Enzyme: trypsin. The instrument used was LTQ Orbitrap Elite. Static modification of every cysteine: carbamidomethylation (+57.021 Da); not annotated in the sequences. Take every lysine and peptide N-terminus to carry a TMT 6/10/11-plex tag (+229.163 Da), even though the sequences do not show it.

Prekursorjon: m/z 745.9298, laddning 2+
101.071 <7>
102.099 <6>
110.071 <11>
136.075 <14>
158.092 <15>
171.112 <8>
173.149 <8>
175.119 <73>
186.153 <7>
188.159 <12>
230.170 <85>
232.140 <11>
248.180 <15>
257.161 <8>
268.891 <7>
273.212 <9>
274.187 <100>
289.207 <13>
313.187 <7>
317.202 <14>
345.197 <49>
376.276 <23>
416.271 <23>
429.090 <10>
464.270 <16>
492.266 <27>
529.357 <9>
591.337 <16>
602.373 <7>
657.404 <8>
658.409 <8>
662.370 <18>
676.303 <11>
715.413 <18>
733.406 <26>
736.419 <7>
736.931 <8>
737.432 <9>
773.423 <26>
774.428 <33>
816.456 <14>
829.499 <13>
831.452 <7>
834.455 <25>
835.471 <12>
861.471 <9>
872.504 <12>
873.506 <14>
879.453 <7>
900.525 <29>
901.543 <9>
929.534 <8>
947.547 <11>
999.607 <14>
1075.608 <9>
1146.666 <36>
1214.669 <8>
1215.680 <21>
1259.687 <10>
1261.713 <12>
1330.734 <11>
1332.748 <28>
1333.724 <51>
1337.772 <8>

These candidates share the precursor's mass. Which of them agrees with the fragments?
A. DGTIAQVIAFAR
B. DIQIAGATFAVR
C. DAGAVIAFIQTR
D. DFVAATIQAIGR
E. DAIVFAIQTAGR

D, which is DFVAATIQAIGR. Tally of matched b and y ions: 4 for A, 4 for B, 5 for C, 15 for D and 5 for E.

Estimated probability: 0.99
Peak labels: 101.071: immonium Q, 158.092: y1-17, 175.119: y1, 230.170: cleaved tag, 232.140: y2, 313.187: int IQA, 317.202: a1, 345.197: b1, 464.270: a2, 492.266: b2, 591.337: b3, 657.404: y6, 662.370: b4, 733.406: b5, 736.931: precursor-18^2, 737.432: precursor-18^2 isotope, 816.456: b6-18, 829.499: y8, 834.455: b6, 900.525: y9, 929.534: b7-18, 947.547: b7, 999.607: y10, 1075.608: b8, 1146.666: y11